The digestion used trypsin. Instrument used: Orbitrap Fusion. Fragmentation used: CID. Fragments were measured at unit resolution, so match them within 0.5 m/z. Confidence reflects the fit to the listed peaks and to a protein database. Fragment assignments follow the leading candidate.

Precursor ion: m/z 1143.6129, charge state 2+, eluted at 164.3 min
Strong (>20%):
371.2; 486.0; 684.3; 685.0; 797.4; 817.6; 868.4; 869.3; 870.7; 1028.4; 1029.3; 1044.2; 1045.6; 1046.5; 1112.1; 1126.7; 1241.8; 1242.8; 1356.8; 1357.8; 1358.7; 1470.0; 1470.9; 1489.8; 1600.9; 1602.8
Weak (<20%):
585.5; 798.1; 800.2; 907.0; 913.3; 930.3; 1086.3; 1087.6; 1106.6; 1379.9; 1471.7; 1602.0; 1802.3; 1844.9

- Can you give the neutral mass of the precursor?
  2285.211 Da [(m/z − 1.00728) × 2].

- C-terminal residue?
  Arginine, i.e. R.

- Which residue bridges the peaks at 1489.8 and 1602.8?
  The interval measures 113.0 and matches leucine or isoleucine (L/I), residue mass 113.1.

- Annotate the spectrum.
  371.2 [y3+] | 486.0 [y4+] | 585.5 [y5+] | 684.3 [y6+] | 797.4 [y7+] | 868.4 [y8+] | 1241.8 [y11+] | 1356.8 [y12+] | 1470.0 [y13+] | 1600.9 [y14+] | 1029.3 [y18++] | 817.6 [b7+] | 930.3 [b8+] | 1045.6 [b9+] | 1489.8 [b13+] | 1602.8 [b14+] | 1126.7 [y10-H2O+] | 800.2 [b7-NH3+] | 1028.4 [b9-NH3+] | 913.3 [b8-NH3+ or y16-H2O++] | 1046.5 [b9+ M+1] | 1602.0 [y14+ M+1]

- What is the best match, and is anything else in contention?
  1. TQTLNQMLDPYLAIVVDPVR (99%)

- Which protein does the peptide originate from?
  COP9 signalosome complex subunit 5 (PAPYR_10535, A0ABQ8U5U2), residues 139 to 158.

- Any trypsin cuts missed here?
  Missed sites: 0.

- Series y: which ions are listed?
  y3, y4, y5, y6, y7, y8, y11, y12, y13, y14 and y18.